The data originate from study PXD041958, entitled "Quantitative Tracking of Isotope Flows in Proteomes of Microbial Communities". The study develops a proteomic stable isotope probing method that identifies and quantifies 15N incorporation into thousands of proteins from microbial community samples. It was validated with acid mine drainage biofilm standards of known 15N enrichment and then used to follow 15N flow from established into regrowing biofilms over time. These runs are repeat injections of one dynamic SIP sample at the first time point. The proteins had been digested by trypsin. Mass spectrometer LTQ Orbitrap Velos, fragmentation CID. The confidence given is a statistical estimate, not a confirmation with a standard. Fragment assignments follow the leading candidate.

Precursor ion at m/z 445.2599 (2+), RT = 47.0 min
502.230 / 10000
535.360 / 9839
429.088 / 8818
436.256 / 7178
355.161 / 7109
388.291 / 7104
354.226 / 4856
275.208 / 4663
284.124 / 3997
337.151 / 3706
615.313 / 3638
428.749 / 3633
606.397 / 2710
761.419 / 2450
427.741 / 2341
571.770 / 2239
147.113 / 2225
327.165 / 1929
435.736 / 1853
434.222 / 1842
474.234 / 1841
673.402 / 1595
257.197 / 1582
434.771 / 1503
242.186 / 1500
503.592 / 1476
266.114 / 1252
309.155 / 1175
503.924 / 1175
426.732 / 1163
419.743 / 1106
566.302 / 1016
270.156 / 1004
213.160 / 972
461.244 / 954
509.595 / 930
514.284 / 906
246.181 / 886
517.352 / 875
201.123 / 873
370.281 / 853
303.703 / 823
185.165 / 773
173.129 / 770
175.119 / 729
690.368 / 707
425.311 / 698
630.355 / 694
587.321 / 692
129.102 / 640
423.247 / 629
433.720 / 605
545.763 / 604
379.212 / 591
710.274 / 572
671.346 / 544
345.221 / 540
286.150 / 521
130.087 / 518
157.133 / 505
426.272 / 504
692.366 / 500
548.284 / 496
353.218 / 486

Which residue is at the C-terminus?
The residue is lysine (K).

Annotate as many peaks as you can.
147.113 y(1)+ +K | 275.208 y(2)+ +K | 388.291 y(3)+ +I | 535.360 y(4)+ +F | 606.397 y(5)+ +A | 303.703 y(5)++ | 354.226 y(6)++ +T | 284.124 b(3)+ +[-17.0265]-QAT | 355.161 b(4)+ +A | 502.230 b(5)+ +F | 615.313 b(6)+ +I | 129.102 y(1)-H2O+ | 130.087 y(1)-NH3+ | 257.197 y(2)-H2O+ | 370.281 y(3)-H2O+ | 517.352 y(4)-H2O+ | 345.221 y(6)-H2O++ | 266.114 b(3)-H2O+ | 337.151 b(4)-H2O+ | 327.165 a(4)+ | 474.234 a(5)+ | 587.321 a(6)+ | 436.256 p-H2O++ | 242.186 internal-IK

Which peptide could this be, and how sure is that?
[-17.0265]-QATAFIKK
ID confidence: near certain

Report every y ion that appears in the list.
y1, y2, y3, y4, y5 and y6.

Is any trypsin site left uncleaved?
missed=1; after K7.